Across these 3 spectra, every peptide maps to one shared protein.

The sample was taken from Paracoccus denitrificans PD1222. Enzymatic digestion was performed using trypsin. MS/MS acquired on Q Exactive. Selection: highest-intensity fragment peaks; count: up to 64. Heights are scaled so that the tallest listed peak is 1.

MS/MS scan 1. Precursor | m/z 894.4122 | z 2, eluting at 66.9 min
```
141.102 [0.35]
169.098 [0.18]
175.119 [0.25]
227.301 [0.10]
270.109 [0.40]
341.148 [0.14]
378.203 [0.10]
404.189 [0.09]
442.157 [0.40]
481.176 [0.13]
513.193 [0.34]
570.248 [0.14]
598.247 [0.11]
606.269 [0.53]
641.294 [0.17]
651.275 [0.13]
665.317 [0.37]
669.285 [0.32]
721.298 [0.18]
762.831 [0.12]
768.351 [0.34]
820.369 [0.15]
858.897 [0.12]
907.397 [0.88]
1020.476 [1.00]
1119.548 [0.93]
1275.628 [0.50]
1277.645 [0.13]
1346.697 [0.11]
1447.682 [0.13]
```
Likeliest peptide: APGDGDGVVISVDAMGGDR
Match probability: 99%
Labelled peaks:
175.119	y1
404.189	y4
606.269	y6
721.298	y7
820.369	y8
907.397	y9
1020.476	y10
1119.548	y11
1275.628	y13
1447.682	y15
858.897	y18++
169.098	b2
341.148	b4
513.193	b6
669.285	b8
768.351	b9
651.275	b8-H2O
141.102	a2
641.294	a8
270.109	internal-PGD
442.157	internal-PGDGD

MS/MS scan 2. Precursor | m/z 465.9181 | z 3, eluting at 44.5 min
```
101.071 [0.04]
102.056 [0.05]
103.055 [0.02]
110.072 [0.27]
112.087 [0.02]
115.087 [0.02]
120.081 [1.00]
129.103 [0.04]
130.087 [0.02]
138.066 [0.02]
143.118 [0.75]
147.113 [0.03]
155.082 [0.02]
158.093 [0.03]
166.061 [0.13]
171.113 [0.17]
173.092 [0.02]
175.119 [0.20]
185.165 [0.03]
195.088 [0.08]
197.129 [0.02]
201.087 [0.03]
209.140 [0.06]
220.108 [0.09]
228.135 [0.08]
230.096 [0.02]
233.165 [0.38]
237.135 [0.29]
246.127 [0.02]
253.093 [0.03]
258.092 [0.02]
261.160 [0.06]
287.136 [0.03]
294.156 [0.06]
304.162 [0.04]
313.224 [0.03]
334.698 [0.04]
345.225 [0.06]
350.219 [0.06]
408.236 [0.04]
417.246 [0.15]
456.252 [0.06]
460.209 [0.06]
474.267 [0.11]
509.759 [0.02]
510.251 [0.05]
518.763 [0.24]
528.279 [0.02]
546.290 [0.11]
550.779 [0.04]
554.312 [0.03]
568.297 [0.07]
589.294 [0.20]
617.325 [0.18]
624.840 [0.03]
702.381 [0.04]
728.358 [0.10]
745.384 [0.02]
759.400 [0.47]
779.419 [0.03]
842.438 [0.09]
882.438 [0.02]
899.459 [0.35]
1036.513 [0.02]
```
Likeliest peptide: FIVHGPQAELER
Match probability: 99%
Labelled peaks:
175.119	y1
304.162	y2
417.246	y3
546.290	y4
617.325	y5
745.384	y6
842.438	y7
899.459	y8
1036.513	y9
518.763	y9++
568.297	y10++
624.840	y11++
261.160	b2
554.312	b5
779.419	b7
158.093	y1-NH3
287.136	y2-NH3
528.279	y4-H2O
728.358	y6-NH3
882.438	y8-NH3
509.759	y9-H2O++
510.251	y9-NH3++
233.165	a2
155.082	internal-GP
173.092	internal-AE-CO
195.088	internal-HG
201.087	internal-AE
209.140	internal-VH-CO
237.135	internal-VH
294.156	internal-VHG
350.219	internal-IVH
101.071	imm. Q
102.056	imm. E
110.072	imm. H
112.087	imm. R-NH3
120.081	imm. F
Likely co-fragmented peptide: GIGIDEGLR, 2+, precursor 465.26. Ions: b2 171.113, b3 228.135, y3 345.225, y4 474.267, y5 589.294, y6 702.381, y7 759.400

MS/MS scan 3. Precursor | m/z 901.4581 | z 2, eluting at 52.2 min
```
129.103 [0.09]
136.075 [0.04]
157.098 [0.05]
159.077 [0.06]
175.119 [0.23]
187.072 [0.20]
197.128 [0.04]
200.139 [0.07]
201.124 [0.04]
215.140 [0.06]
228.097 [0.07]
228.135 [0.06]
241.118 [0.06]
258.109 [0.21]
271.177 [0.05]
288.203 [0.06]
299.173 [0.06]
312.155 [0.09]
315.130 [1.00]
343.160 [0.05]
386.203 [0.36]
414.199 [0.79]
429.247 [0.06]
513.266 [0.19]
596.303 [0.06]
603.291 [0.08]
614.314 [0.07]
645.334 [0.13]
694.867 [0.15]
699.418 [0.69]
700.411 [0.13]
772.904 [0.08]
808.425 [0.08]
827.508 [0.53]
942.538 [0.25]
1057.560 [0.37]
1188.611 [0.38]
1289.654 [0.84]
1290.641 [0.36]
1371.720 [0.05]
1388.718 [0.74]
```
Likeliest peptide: DAAGVVTMDDKPSQVLR
Match probability: 99%
Labelled peaks:
175.119	y1
288.203	y2
699.418	y6
827.508	y7
942.538	y8
1057.560	y9
1188.611	y10
1289.654	y11
645.334	y11++
1388.718	y12
694.867	y12++
772.904	y14++
808.425	y15++
187.072	b2
258.109	b3
315.130	b4
414.199	b5
513.266	b6
614.314	b7
271.177	y2-NH3
596.303	b7-H2O
159.077	a2
386.203	a5
129.103	internal-GV-CO
157.098	internal-GV
200.139	internal-QV-CO
201.124	internal-VT
228.135	internal-QV
299.173	internal-AAGV

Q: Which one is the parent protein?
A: Phosphate acyltransferase (plsX, A1B363).

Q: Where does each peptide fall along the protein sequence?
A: APGDGDGVVISVDAMGGDR (12-30), FIVHGPQAELER (51-62), DAAGVVTMDDKPSQVLR (78-94).

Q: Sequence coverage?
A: 13% of the protein: 48 of 370 residues.